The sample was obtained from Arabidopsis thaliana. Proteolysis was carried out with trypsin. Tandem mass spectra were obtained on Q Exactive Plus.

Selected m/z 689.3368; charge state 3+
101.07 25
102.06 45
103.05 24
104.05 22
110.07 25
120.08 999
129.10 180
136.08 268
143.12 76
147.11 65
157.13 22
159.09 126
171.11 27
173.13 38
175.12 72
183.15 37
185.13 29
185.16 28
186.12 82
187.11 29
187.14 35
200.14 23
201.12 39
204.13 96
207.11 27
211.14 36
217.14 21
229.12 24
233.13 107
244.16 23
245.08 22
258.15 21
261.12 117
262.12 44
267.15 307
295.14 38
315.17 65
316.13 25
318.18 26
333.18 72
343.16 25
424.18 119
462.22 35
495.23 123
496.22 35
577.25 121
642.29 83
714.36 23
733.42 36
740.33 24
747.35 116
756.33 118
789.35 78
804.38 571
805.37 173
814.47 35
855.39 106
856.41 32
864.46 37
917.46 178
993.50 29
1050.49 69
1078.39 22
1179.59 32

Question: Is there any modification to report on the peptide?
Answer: None to report.

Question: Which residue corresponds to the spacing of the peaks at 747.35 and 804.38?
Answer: Difference 57.03, in line with glycine (G) (residue mass 57.02).

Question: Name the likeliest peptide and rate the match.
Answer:
- FFPYYAFNVLGGLDEEGK | 0.99

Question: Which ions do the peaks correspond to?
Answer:
102.06 → Imm-E
120.08 → Imm-F
129.10 → y1-H2O
136.08 → Imm-Y
143.12 → internal LG-CO
147.11 → y1
171.11 → internal LG
186.12 → y2-H2O
187.11 → y2-NH3
201.12 → internal LD-CO
204.13 → y2
229.12 → internal LD
233.13 → internal PY-CO
245.08 → internal DE
261.12 → internal PY
262.12 → internal FN
267.15 → a2
295.14 → b2
315.17 → y3-H2O
333.18 → y3
343.16 → internal GGLD
424.18 → internal PYY
462.22 → y4
495.23 → internal PYYA
496.22 → internal YAFN
577.25 → y5
642.29 → internal PYYAF
747.35 → y7
789.35 → b6
804.38 → y8
917.46 → y9
1050.49 → b8

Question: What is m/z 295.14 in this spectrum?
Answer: m/z 295.14, ion b2, the first 2 residues (FF), charge 1+.

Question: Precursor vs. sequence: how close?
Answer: Calculated m/z 689.3350 implies an error of +2.6 ppm.